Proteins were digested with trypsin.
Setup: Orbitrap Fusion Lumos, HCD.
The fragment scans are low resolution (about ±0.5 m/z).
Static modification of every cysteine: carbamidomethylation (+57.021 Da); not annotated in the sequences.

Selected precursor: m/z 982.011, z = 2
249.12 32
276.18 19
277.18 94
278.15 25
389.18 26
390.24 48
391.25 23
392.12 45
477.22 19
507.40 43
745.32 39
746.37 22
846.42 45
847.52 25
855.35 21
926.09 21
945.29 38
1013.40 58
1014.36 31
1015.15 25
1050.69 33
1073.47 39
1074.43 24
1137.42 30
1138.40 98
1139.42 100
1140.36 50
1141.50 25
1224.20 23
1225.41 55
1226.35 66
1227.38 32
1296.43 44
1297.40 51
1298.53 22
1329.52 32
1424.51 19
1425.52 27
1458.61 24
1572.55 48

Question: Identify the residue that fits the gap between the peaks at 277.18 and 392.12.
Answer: The gap comes to 114.94. The residue that fits is aspartate (D), residue mass 115.03.

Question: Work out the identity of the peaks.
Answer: [(389.18, "y3"), (745.32, "y7"), (846.42, "y8"), (945.29, "y9"), (1073.47, "y10"), (1329.52, "y12"), (1458.61, "y13"), (277.18, "b2"), (392.12, "b3"), (249.12, "a2"), (477.22, "a4"), (746.37, "y7 iso1"), (847.52, "y8 iso1"), (1074.43, "y10 iso1")]

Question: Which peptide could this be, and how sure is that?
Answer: LYDIEQQQVTGALDTIR - 99%

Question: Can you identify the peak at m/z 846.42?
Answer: For m/z 846.42, the assignment is y8: the last 8 residues (TGALDTIR), charge 1+.

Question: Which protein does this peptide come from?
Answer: Lambda-crystallin homolog (CRYL1, Q8SQ26), residues 37 to 53; it is shared, with other genes numbering 8.

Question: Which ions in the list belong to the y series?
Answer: y3, y7, y8, y9, y10, y12 and y13.